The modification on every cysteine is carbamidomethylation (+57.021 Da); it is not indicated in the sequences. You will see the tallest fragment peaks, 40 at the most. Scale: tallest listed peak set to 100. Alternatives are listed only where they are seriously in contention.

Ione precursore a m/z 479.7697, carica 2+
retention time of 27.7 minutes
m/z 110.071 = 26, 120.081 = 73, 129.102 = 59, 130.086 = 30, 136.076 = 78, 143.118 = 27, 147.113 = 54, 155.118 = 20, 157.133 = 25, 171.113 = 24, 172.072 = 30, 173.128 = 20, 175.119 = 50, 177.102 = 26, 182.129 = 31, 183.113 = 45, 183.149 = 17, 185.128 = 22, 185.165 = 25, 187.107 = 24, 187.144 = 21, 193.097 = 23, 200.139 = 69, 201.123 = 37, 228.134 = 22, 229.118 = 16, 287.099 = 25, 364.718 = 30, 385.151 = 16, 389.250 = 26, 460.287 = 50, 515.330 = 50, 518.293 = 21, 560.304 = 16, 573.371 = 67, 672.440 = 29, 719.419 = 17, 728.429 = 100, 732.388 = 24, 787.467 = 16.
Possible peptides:
#1 NGDVLALTR - confident, 99%
Calculated mass: 957.5243 Da | Bond coverage: 6 of 8 | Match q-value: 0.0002 | Order not shown by the fragments: N1-G2, L7-T8
Ions assigned: 573.371 (y5+), 175.119 (y1+), 460.287 (y4+), 172.072 (b2+), 672.440 (y6+), 389.250 (y3+), 287.099 (b3+), 787.467 (y7+)

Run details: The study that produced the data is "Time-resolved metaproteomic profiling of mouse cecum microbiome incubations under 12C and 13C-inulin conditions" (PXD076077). Protease used: trypsin. Recorded with HCD fragmentation (instrument: Orbitrap Fusion).